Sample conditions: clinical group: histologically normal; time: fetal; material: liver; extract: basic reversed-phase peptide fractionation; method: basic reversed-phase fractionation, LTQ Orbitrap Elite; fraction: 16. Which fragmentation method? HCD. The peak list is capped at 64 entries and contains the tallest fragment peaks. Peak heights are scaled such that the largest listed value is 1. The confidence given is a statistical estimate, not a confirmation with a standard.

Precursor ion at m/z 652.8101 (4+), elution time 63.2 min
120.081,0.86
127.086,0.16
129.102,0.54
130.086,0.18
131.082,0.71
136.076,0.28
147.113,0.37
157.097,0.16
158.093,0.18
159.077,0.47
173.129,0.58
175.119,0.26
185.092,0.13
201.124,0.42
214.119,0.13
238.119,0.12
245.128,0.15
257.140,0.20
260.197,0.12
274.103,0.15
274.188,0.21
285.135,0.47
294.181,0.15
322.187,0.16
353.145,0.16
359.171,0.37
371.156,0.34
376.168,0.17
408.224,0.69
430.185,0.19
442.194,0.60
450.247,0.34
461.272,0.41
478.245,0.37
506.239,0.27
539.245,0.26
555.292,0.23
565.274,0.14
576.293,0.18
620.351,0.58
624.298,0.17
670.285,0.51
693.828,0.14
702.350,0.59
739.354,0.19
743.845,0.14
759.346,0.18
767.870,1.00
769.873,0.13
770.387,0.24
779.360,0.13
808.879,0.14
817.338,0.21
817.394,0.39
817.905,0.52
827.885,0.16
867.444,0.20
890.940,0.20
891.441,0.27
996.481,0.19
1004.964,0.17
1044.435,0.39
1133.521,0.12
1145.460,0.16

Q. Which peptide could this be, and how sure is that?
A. SAPSADAPMFVMGVNHEKYDNSLK 99%

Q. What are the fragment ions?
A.
* 120.081 = imm(F)
* 129.102 = y1-H2O
* 130.086 = y1-NH3
* 131.082 = a2
* 136.076 = imm(Y)
* 147.113 = y1
* 159.077 = b2
* 238.119 = b3-H2O
* 260.197 = y2
* 274.103 = int(SAD)
* 371.156 = int(PSAD)
* 376.168 = int(PMF)
* 442.194 = int(PSADA)
* 461.272 = y4
* 539.245 = int(PSADAP)
* 576.293 = y5
* 624.298 = y10(2+)
* 693.828 = y12-NH3(2+)
* 702.350 = y12(2+)
* 739.354 = y6
* 759.346 = y13-NH3(2+)
* 767.870 = y13(2+)
* 808.879 = y14-NH3(2+)
* 817.394 = y14(2+)
* 867.444 = y7
* 890.940 = y15(2+)
* 891.441 = y15(2+) iso1
* 996.481 = y8
* 1133.521 = y20(2+)

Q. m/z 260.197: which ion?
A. You are looking at y2 at m/z 260.197, which corresponds to the last 2 residues (LK), charge 1+.

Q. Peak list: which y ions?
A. y1, y2, y4, y5, y6, y7, y8, y10, y12, y13, y14, y15 and y20.

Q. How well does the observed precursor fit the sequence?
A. The mass error is +0.6 ppm, as the calculated m/z is 652.8097.